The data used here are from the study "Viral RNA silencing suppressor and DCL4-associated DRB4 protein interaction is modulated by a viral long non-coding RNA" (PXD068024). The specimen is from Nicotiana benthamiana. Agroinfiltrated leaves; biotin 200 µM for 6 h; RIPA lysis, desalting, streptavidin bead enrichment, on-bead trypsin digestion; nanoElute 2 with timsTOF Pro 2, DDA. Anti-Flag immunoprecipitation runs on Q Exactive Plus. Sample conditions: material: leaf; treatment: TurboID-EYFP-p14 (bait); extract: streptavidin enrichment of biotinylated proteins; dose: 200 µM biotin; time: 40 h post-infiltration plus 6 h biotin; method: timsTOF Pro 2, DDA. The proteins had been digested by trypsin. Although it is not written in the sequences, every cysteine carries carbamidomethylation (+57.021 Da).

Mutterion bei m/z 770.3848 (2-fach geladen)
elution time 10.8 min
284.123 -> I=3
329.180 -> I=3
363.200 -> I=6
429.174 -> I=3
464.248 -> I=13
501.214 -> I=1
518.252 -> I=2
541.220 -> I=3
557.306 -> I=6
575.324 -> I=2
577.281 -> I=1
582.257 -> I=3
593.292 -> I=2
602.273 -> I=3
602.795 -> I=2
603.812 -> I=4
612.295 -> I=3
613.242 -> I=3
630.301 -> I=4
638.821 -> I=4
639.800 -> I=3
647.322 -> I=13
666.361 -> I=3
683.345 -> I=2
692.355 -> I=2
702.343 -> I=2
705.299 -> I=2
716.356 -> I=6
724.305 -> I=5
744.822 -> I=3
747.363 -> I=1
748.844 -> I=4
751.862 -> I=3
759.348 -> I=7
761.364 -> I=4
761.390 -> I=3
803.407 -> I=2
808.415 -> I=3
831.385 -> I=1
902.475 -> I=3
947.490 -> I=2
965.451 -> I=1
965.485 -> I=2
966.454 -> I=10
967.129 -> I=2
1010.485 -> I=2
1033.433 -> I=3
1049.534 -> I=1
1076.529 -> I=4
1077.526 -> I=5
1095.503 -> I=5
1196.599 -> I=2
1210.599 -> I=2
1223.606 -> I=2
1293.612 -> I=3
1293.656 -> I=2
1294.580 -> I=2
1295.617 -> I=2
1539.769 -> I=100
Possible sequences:
#1 FVAKEGDTVEPGYK	good, 90%
Modifications: none
Precursor mass error: -4.3 ppm
Intensity explained: 55%
Bond coverage: 6 of 13
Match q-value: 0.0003
Fragment annotation: 464.248 [y4]; 593.292 [y5]; 692.355 [y6]; 965.451 [y9]; 1293.612 [y12]; 647.322 [y12^2]; 575.324 [b5]; 747.363 [b7]; 947.490 [b9]; 1076.529 [b10]; 602.795 [y11-H2O^2]; 557.306 [b5-H2O]; 831.385 [b8-NH3]; 761.390 [precursor-H2O^2]; 1539.769 [precursor]; 1077.526 [b10 M+1]